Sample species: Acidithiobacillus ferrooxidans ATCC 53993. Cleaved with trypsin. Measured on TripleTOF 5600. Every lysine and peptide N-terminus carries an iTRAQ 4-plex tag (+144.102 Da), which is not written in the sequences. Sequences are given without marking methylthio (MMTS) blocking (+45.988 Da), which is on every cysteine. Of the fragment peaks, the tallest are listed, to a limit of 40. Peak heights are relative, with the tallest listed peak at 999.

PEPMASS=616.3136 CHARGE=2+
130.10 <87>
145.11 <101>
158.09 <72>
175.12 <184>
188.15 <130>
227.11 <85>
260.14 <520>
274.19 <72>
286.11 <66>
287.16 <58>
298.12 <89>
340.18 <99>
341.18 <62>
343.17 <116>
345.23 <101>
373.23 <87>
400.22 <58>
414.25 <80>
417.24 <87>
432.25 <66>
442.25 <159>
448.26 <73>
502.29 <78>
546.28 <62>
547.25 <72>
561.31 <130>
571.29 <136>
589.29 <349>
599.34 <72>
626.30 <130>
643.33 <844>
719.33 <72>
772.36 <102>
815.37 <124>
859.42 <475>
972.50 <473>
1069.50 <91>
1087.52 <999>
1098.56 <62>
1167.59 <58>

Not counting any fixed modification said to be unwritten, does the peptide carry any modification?
Modifications to report: none.

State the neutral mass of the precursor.
The value is 1230.613 Da, the product of (m/z − 1.00728) and 2.

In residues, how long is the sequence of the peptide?
Number of residues: 9.

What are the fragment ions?
y3	417.24
y4	546.28
y5	643.33
y7	859.42
y8	972.50
b1	260.14
b2	373.23
b4	589.29
y1-17	158.09
y3-17	400.22
b3-18	442.25
b4-18	571.29
a2	345.23
int(PEL)	340.18

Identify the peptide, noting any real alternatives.
DISEPELER
Confidence in the match: 0.99
Alternative assignments: nothing close